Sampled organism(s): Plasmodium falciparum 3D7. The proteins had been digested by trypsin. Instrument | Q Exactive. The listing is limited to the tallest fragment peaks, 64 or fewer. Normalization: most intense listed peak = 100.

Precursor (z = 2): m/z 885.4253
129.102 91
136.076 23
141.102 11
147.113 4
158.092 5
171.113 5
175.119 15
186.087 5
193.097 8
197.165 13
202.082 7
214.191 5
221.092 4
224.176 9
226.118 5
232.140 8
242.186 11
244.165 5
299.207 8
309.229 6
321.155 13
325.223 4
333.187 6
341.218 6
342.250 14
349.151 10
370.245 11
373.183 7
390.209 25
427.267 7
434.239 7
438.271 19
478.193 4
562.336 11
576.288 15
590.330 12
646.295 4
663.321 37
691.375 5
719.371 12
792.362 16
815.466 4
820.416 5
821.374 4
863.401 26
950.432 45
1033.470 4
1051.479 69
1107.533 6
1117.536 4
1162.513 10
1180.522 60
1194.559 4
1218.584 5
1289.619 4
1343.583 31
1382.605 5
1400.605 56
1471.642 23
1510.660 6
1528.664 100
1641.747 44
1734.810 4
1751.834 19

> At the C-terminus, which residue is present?
Arginine (R)

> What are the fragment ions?
175.119 y1; 232.140 y2; 333.187 y3; 390.209 y4; 576.288 y5; 663.321 y6; 792.362 y7; 863.401 y8; 950.432 y9; 1051.479 y10; 1180.522 y11; 1343.583 y12; 1400.605 y13; 1471.642 y14; 1528.664 y15; 1641.747 y16; 821.374 y16++; 242.186 b2; 299.207 b3; 370.245 b4; 427.267 b5; 590.330 b6; 719.371 b7; 820.416 b8; 1107.533 b11; 1194.559 b12; 158.092 y1-NH3; 373.183 y4-NH3; 646.295 y6-NH3; 1033.470 y10-H2O; 1162.513 y11-H2O; 1382.605 y13-H2O; 1510.660 y15-H2O; 224.176 b2-H2O; 214.191 a2; 342.250 a4; 562.336 a6; 691.375 a7; 171.113 internal-LG; 186.087 internal-GAG; 193.097 internal-GY-CO; 221.092 internal-GY; 349.151 internal-GAGY; 136.076 immonium Y

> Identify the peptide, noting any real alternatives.
KLGAGYETSAESWGTGR, very strong